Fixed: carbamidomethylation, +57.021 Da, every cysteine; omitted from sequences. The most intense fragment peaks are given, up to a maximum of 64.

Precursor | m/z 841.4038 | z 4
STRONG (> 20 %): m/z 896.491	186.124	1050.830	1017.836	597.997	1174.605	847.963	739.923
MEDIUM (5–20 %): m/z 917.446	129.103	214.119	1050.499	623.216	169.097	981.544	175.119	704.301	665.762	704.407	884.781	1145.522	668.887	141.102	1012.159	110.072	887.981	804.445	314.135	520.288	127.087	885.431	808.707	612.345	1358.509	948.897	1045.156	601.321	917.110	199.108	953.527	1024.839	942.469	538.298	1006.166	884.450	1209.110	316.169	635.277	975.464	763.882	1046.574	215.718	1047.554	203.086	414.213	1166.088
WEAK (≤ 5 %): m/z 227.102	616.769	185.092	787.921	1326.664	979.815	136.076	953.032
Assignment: NVPESSPHS[+79.9663]PCEGLPSEAALTPRPEGKVPSR
Posterior probability: 60%
Alternative assignments: NVPESS[+79.9663]PHSPCEGLPSEAALTPRPEGKVPSR - 30%; NVPES[+79.9663]SPHSPCEGLPSEAALTPRPEGKVPSR - 5%
Same sequence; the site is what is uncertain.
Protein's organism: Homo sapiens
Annotation for the first candidate:
896.491: y17²⁺
186.124: a2
1050.830: y29³⁺ iso1
597.997: y17³⁺
1174.605: y22²⁺
847.963: y16²⁺
739.923: y14²⁺
917.446: y25³⁺ iso1
214.119: b2
1050.499: y29³⁺
981.544: y19²⁺
175.119: y1
704.407: y13²⁺
668.887: y12²⁺
110.072: immonium H
887.981: y17-NH3²⁺
804.445: y15²⁺
314.135: int(PES)
612.345: y11²⁺
917.110: y25³⁺
199.108: int(TP)
953.527: y18²⁺ iso1
1209.110: y23-H3PO4²⁺
635.277: int(PESSPH)
1166.088: y22-NH3²⁺
227.102: int(PE)
185.092: int(SP)
953.032: y18²⁺

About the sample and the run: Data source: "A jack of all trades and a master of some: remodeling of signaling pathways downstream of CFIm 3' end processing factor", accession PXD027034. The sample under study is from Homo sapiens. Recorded for this sample: material: cultured cells (cell line). Mass spectrometer used: Q Exactive HF.